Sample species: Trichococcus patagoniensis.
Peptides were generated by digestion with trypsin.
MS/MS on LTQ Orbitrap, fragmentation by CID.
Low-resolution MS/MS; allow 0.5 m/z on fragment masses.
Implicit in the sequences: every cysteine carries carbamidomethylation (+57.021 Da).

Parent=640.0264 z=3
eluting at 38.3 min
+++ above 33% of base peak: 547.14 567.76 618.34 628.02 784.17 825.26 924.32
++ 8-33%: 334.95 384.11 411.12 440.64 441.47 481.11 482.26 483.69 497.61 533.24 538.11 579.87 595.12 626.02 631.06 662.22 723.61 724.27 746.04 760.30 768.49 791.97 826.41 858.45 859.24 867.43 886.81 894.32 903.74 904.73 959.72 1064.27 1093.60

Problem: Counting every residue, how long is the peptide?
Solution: The peptide has 18 residues.

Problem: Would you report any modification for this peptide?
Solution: Yes, modified as follows: oxidation on M15.

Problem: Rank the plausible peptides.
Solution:
1. LAKEATGLPIVTELM[+15.9949]STK | almost certain, 99%

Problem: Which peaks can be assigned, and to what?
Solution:
334.95  y3
497.61  b10²⁺
547.14  b11²⁺
567.76  y10²⁺
595.12  y5
662.22  b13²⁺
724.27  y6
825.26  y7
826.41  y7 M+1
858.45  y16-H2O²⁺
867.43  y16²⁺
886.81  b17²⁺
924.32  y8
1093.60  b11